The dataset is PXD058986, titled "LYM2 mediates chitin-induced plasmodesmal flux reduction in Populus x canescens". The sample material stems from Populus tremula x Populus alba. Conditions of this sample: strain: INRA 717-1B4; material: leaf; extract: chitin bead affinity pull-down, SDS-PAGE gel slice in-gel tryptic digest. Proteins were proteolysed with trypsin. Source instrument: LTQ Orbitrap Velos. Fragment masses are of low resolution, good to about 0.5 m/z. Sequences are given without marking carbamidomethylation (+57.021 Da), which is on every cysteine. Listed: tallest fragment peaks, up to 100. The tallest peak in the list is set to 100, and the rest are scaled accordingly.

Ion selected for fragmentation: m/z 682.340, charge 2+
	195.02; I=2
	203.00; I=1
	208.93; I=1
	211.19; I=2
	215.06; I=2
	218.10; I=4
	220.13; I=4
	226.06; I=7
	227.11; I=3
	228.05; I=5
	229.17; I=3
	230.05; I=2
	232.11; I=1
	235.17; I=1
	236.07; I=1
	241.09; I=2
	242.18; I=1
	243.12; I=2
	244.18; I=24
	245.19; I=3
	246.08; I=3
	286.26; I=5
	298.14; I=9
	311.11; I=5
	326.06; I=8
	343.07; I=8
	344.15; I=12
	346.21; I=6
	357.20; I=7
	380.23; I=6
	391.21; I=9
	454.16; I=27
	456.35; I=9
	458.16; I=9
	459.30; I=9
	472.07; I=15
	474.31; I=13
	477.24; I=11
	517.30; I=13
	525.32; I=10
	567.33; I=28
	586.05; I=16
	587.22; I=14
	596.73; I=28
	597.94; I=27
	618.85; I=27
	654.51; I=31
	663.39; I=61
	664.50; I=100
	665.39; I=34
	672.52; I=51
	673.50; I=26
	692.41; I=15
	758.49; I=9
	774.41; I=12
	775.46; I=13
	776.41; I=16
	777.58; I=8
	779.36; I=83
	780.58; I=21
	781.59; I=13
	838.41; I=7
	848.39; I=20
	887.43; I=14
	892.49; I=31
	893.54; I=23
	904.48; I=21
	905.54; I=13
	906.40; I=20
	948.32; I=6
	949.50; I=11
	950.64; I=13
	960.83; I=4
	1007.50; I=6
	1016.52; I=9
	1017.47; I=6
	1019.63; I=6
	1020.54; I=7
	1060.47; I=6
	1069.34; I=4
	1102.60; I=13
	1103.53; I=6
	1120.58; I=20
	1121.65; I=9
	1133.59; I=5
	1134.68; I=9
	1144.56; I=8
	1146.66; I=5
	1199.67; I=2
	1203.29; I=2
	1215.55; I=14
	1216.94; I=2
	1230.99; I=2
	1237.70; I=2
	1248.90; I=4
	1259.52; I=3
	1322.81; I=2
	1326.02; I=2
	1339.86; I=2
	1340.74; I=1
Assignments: 244.18 -> y2 +PK, 357.20 -> y3 +I, 692.41 -> y6 +GYD, 779.36 -> y7 +S, 892.49 -> y8 +I, 1020.54 -> y9 +Q, 344.15 -> b3 +EDV, 672.52 -> b6 +QIS, 1007.50 -> b9 +GYD, 1120.58 -> b10 +I, 226.06 -> y2-H2O, 326.06 -> b3-H2O, 454.16 -> b4-H2O, 567.33 -> b5-H2O, 472.07 -> b4 or y4, 1102.60 -> b10-H2O or y10-NH3, 1121.65 -> b10 13C
Ranking:
#1 EDVQISGYDIPK	0.99
Chemical formula: C60H94N14O22; Monoisotopic mass: 1362.6667 Da; Share of listed intensity explained: 29%; Backbone bonds with an ion: 6 of 11; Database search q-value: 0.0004; Observed mass: 1362.665 Da; Residues the ladder does not order: E1-V3, G7-D9, P11-K12